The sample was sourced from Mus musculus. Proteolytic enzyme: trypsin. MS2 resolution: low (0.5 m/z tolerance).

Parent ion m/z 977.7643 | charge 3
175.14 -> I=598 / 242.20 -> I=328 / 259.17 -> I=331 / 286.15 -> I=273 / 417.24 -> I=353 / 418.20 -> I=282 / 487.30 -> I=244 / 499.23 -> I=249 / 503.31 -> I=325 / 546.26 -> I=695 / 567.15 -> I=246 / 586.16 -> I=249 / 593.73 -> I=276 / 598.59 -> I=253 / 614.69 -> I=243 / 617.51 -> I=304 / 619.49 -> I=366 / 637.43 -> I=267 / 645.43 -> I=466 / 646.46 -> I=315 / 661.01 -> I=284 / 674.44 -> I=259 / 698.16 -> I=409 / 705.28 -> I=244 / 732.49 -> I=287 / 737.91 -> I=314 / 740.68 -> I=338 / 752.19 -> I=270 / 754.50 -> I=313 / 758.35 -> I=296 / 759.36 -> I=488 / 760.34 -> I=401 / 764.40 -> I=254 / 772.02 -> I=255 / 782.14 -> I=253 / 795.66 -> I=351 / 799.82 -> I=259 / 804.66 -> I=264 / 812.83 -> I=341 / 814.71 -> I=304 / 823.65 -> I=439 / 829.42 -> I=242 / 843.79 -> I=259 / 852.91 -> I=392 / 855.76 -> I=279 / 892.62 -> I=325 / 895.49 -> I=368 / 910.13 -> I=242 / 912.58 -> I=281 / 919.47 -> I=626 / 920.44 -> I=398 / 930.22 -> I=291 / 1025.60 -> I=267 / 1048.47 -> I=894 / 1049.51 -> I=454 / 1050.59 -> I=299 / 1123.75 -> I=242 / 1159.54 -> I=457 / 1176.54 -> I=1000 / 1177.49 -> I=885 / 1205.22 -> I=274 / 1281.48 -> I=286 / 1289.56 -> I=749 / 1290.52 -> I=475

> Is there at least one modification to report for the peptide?
Modified: yes (carbamidomethylation on C20).

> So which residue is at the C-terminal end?
It is arginine (R).

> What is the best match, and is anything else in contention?
SSEQATVADHNSNDSVLQEC(cam)NVENQR
Probability correct: 99%
Close rivals: nothing close

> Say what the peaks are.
[(1176.54, "y9"), (1048.47, "y8"), (1177.49, "y9 M+1"), (1289.56, "y10"), (546.26, "y4"), (919.47, "y7"), (175.14, "y1 or b2"), (759.36, "y6"), (1290.52, "y10 M+1"), (645.43, "y5"), (1049.51, "y8 M+1"), (920.44, "y7 M+1"), (852.91, "y14++"), (417.24, "y3"), (795.66, "y13++"), (503.31, "b5"), (286.15, "b3-H2O or y2-NH3")]